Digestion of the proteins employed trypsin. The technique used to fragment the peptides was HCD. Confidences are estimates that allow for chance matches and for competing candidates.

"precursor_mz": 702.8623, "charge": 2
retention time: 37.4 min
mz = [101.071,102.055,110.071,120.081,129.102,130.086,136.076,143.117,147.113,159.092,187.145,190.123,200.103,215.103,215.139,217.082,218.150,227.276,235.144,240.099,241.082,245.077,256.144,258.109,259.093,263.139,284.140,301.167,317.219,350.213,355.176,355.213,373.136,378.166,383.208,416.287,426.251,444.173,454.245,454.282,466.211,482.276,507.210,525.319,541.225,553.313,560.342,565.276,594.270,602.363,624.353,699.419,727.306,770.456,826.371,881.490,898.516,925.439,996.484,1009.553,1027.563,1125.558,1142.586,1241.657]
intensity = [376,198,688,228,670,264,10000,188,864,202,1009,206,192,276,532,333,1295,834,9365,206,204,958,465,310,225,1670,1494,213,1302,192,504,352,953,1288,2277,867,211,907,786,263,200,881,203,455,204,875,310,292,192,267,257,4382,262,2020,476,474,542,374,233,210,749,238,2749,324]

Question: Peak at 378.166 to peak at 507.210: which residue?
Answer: Difference 129.044, in line with glutamate (E) (residue mass 129.043).

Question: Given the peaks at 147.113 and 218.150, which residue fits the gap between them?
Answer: They sit 71.037 apart, and that matches alanine (A) (residue mass 71.037).

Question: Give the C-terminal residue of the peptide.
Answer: That is lysine (K).

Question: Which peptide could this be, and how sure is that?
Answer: YVDEQAPWVVAK (99%)

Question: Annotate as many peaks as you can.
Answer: 147.113 y1+, 218.150 y2+, 317.219 y3+, 416.287 y4+, 602.363 y5+, 699.419 y6+, 350.213 y6++, 770.456 y7+, 898.516 y8+, 1027.563 y9+, 1142.586 y10+, 1241.657 y11+, 263.139 b2+, 378.166 b3+, 507.210 b4+, 129.102 y1-H2O+, 130.086 y1-NH3+, 881.490 y8-NH3+, 1009.553 y9-H2O+, 1125.558 y10-NH3+, 235.144 a2+, 200.103 QA internal, 215.103 VD internal, 217.082 DE-CO internal, 240.099 EQ-H2O internal, 245.077 DE internal, 256.144 PW-CO internal, 258.109 EQ internal, 284.140 PW internal, 355.176 APW internal, 373.136 DEQ internal, 383.208 PWV internal, 444.173 DEQA internal, 454.245 APWV internal, 482.276 PWVV internal, 553.313 PWVVA internal, 101.071 Imm-Q, 102.055 Imm-E, 136.076 Imm-Y, 159.092 Imm-W

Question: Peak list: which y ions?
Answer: y1, y2, y3, y4, y5, y6, y7, y8, y9, y10 and y11.

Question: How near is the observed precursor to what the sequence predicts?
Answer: Error +1.1 ppm vs. calculated m/z 702.8615.

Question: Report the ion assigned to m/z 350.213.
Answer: m/z 350.213 is y6++: the last 6 residues (PWVVAK), charge 2+.

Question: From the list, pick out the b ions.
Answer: b2, b3 and b4.